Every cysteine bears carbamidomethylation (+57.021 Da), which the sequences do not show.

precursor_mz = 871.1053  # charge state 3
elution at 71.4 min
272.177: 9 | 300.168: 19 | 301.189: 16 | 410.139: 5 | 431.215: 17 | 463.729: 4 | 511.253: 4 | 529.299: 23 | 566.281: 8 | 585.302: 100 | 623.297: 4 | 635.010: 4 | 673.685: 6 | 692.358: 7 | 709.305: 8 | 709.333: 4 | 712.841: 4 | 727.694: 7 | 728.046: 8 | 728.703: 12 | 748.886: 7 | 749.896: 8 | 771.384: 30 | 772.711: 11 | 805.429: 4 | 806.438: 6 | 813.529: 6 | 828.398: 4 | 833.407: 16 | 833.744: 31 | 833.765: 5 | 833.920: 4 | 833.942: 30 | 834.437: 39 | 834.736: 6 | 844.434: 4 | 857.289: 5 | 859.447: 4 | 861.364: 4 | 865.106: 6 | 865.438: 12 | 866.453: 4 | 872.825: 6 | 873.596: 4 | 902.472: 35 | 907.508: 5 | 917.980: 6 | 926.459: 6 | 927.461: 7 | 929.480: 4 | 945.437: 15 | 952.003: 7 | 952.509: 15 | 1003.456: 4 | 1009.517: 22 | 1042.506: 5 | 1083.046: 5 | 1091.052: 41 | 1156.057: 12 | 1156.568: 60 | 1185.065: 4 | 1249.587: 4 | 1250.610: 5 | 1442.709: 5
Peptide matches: {"IWMYDVHGLIVDSRPQGDLDGPK": "99%"}
Mass error: +1.5 ppm
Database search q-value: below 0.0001
Observed mass: 2610.294 Da
Peaks accounted for:
ion	m/z
y11²⁺	585.302
y21²⁺	1156.568
y20²⁺	1091.052
b14-H2O²⁺	834.437
y17²⁺	902.472
y22³⁺ iso1	833.744
y16²⁺	833.942
y21³⁺	771.384
y5	529.299
y19²⁺	1009.517
b2	300.168
b3	431.215
y22³⁺	833.407
y3	301.189
b7	945.437
precursor-NH3³⁺	865.438
b20²⁺	1156.057
a2	272.177
b5	709.305
y14²⁺	748.886
y13²⁺	692.358
y18²⁺	952.003
precursor-H2O³⁺	865.106
y9	926.459
b12	1442.709
internal MYD	410.139
y15²⁺	805.429
y9²⁺	463.729
y22²⁺	1249.587
b12-H2O²⁺	712.841
internal PQGDL	511.253

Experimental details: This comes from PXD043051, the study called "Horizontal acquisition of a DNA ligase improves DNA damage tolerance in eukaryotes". The sample material stems from Adineta vaga. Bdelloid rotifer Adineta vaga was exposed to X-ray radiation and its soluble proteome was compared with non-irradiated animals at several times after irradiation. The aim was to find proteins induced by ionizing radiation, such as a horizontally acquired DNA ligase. Sample conditions: material: whole animal soluble protein extract. Protein cleavage by trypsin. Instrument = timsTOF Pro.